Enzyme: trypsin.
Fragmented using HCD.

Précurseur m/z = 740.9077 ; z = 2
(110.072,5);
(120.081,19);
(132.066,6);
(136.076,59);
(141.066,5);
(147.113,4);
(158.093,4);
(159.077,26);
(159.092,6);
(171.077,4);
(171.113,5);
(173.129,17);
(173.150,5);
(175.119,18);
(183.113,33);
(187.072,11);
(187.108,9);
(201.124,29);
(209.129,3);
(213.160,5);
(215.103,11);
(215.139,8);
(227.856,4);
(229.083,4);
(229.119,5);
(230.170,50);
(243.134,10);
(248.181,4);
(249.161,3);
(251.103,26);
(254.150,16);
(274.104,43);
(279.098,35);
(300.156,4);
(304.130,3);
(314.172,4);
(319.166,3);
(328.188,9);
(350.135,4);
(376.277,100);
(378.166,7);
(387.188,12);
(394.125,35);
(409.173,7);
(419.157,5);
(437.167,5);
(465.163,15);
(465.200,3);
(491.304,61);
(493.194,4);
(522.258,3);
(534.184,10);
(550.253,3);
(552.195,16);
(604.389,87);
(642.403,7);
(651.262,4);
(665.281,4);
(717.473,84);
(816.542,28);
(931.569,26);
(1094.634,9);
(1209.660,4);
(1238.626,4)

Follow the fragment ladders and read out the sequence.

The precursor is at m/z 740.9077, its charge is 2+, and its neutral mass is 1479.801 Da.

y fragments, read from the C-terminus, starting with one water and one proton (19.018):
y1 376.277: +357.259 = K(+229.16)
y2 491.304: +115.027 = D
y3 604.389: +113.085 = L/I
y4 717.473: +113.084 = L/I
y5 816.542: +99.069 = V
y6 931.569: +115.027 = D
y7 1094.634: +163.065 = Y
y8 1209.660: +115.026 = D
Difference between MH+ and the last y ion: 271.15 = a gap that this step does not resolve

Take a proton (1.007) as the start and read the b series from the N-terminus:
b2 201.124: +200.117 = a gap, perhaps L/I + S, or T + V
b 387.188: +186.064 = a gap, perhaps W, or A + D, or E + G
b 550.253: +163.065 = Y
b 665.281: +115.028 = D

b 201.124 plus y 1209.660 differs from the neutral mass plus two protons by 71.03 = A

These singly charged ions give only part of the sequence: [200.117]ADYDVLLDK[+229.1629]. Any L could be I.

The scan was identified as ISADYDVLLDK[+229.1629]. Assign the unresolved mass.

200.117: IS, 200.116 by calculation
Its calculated mass is 1479.802 Da, and the precursor gives 1479.801.

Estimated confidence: near certain, 99%
Labelled peaks: immonium Y 136.076; SA-H2O internal 141.066; SA internal 159.077; a2 173.129; b2-H2O 183.113; AD internal 187.072; DV-CO internal 187.108; b2 201.124; VL internal 213.160; DV internal 215.103; LD internal 229.119; whole tag 230.170; DY-CO internal 251.103; b3-H2O 254.150; SAD internal 274.104; DY internal 279.098; DVL internal 328.188; ADY internal 350.135; y1 376.277; YDV internal 378.166; b4 387.188; DYD internal 394.125; SADY internal 437.167; ADYD internal 465.163; y2 491.304; DYDV internal 493.194; a5 522.258; b5 550.253; y3 604.389; b6 665.281; y4 717.473; y5 816.542; y6 931.569; y7 1094.634; y8 1209.660